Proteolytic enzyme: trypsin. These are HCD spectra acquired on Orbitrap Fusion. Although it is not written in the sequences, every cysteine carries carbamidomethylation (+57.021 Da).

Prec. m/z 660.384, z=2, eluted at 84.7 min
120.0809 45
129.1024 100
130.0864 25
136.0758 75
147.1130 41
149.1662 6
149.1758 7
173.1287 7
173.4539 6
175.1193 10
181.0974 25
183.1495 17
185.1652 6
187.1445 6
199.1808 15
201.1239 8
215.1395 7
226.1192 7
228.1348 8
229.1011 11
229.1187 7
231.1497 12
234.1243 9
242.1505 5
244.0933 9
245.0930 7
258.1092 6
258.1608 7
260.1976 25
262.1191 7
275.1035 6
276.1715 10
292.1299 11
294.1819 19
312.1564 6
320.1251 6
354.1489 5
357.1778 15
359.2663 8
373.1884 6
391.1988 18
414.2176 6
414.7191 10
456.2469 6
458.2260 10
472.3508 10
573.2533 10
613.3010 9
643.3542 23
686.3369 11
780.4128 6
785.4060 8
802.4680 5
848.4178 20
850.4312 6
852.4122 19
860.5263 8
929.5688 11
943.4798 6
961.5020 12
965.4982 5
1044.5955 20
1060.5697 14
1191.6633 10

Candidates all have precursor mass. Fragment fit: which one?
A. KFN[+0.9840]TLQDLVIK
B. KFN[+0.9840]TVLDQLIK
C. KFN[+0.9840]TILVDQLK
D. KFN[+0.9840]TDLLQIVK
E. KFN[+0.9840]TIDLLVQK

Candidate A.

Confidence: confident
Matched peaks:
m/z 147.1130: y_1
m/z 260.1976: y_2
m/z 359.2663: y_3
m/z 472.3508: y_4
m/z 929.5688: y_8
m/z 1044.5955: y_9
m/z 1191.6633: y_10
m/z 276.1715: b_2
m/z 391.1988: b_3
m/z 848.4178: b_7
m/z 961.5020: b_8
m/z 1060.5697: b_9
m/z 129.1024: y_1-H2O
m/z 130.0864: y_1-NH3
m/z 258.1608: b_2-H2O
m/z 373.1884: b_3-H2O
m/z 357.1778: internal LQD
m/z 456.2469: internal QDLV
m/z 458.2260: internal N[+0.9840]TLQ
m/z 120.0809: immonium F